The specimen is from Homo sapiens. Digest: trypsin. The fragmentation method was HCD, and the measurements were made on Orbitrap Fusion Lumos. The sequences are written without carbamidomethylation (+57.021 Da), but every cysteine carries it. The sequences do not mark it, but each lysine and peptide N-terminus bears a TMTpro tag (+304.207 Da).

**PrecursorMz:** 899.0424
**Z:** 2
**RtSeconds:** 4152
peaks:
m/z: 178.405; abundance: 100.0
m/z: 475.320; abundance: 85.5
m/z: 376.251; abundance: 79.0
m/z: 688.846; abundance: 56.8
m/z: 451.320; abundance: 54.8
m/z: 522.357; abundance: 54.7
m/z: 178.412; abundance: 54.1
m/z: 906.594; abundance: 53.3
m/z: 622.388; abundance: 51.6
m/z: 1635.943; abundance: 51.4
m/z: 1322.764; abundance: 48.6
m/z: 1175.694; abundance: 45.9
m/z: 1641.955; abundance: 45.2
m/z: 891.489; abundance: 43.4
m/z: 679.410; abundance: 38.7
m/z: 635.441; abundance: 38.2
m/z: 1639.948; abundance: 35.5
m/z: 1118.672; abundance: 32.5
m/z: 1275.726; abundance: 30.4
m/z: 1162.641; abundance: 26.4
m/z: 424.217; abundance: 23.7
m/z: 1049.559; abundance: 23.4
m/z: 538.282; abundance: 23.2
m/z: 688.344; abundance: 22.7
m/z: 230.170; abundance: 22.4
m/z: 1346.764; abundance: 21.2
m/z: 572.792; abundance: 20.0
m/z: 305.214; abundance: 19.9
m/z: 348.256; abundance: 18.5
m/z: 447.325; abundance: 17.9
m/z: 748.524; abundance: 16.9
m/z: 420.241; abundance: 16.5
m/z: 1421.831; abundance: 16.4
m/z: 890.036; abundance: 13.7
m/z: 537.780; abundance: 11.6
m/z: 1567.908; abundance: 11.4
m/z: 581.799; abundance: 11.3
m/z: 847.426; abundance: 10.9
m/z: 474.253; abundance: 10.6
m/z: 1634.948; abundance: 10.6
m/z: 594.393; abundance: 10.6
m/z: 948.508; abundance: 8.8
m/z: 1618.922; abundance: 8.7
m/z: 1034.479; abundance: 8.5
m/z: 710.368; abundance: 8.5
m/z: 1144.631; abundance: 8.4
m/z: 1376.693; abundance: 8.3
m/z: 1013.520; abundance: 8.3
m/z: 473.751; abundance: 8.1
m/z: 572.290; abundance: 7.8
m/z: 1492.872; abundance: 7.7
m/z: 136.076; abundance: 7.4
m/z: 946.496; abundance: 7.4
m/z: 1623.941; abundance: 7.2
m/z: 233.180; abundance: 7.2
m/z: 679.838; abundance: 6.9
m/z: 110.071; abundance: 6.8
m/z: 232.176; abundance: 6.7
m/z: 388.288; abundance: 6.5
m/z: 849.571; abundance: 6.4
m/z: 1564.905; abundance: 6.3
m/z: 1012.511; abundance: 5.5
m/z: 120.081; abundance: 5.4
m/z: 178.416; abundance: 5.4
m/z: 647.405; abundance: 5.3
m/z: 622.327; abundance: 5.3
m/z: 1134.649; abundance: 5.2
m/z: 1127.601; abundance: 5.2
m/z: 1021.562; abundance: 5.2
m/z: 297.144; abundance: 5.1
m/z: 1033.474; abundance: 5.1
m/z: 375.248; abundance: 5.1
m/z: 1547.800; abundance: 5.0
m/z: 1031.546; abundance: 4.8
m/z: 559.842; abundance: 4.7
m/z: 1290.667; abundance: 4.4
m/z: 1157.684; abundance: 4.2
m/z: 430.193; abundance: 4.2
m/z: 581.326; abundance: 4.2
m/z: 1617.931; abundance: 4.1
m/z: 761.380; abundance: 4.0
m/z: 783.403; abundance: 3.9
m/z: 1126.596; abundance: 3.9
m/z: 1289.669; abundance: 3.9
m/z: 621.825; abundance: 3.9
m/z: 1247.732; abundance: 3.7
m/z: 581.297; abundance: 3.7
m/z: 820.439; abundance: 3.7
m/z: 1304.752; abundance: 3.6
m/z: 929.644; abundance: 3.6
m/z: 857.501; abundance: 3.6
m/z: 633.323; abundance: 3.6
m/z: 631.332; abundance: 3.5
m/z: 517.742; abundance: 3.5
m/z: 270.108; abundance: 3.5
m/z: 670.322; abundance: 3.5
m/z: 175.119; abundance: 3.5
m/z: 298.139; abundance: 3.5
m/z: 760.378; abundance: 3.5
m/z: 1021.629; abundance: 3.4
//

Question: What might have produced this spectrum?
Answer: AVFGPDGTLLAK (almost certain, 99%)

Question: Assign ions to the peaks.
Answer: 451.32 [y1]; 522.36 [y2]; 635.44 [y3]; 748.52 [y4]; 849.57 [y5]; 906.59 [y6]; 1021.63 [y7]; 1118.67 [y8]; 559.84 [y8(2+)]; 1175.69 [y9]; 1322.76 [y10]; 1421.83 [y11]; 376.25 [b1]; 475.32 [b2]; 622.39 [b3]; 679.41 [b4]; 891.49 [b6]; 948.51 [b7]; 1049.56 [b8]; 1162.64 [b9]; 1275.73 [b10]; 1346.76 [b11]; 1157.68 [y9-H2O]; 1304.75 [y10-H2O]; 1031.55 [b8-H2O]; 1144.63 [b9-H2O]; 348.26 [a1]; 447.33 [a2]; 594.39 [a3]; 1021.56 [a8]; 1134.65 [a9]; 1247.73 [a10]; 890.04 [precursor-H2O(2+)]; 270.11 [int(GPD)]; 120.08 [F immonium]; 305.21 [whole tag]